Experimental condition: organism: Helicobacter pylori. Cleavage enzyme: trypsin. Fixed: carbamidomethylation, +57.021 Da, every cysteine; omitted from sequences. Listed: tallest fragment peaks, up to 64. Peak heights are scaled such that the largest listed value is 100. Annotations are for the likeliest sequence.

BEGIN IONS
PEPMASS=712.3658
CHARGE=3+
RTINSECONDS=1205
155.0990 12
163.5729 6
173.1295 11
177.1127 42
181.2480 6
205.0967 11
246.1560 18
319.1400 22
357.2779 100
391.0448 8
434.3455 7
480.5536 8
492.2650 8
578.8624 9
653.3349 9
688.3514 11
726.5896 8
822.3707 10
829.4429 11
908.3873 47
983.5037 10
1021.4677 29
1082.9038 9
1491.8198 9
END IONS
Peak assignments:
908.3873 → y8
1021.4677 → y9
246.1560 → y2
829.4429 → b7
983.5037 → b9-H2O
Leading candidate: NPYELLVATILSAQCTDAR
Est. probability: 0.30
Close rivals: NPYELLVATLLSAQCTDAR [0.30]